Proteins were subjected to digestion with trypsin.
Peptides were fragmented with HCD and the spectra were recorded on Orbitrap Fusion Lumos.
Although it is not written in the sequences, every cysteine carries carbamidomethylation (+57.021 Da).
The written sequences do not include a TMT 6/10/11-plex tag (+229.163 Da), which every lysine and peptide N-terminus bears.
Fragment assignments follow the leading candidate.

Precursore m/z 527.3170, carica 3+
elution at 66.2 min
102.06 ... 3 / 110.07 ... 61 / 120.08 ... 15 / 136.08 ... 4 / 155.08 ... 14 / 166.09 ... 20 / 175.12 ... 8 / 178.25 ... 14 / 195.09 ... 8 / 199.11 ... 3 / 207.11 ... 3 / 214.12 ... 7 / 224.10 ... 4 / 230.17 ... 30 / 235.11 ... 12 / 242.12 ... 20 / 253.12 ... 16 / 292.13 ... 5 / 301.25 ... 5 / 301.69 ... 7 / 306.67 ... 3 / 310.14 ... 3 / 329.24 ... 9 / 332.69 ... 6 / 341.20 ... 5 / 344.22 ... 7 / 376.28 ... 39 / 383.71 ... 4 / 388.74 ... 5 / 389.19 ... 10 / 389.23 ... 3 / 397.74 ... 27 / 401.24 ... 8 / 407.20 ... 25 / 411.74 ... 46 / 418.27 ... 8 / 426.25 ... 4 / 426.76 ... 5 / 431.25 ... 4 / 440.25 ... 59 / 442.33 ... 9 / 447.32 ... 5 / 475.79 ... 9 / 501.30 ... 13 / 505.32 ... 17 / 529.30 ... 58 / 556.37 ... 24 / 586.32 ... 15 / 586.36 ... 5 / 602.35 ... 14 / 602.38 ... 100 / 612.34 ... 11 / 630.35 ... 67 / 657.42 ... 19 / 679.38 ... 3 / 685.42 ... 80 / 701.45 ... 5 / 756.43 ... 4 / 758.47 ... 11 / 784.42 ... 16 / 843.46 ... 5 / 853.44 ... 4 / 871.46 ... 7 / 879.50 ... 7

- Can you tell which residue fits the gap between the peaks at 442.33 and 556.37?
  The difference is 114.04, which corresponds to asparagine (N), residue mass 114.04.

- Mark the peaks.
  y1 376.28
y2 505.32
y3 602.38
y3^2+ 301.69
y4 701.45
y5 758.47
b1 329.24
b2 442.33
b3 556.37
b4 685.42
b5^2+ 411.74
b6 879.50
b6^2+ 440.25
b6-18^2+ 431.25
a1 301.25
a4 657.42
internal HG 195.09
immonium E 102.06
immonium H 110.07
tag ion 230.17

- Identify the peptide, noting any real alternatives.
  1. VINEHGVPEK, 0.99

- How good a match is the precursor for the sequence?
  Calculated m/z 527.3118 implies an error of +9.9 ppm.

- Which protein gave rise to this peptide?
  4Fe-4S ferredoxin iron-sulfur binding domain protein (Dhaf_1510, B8FP37), residues 106 to 115.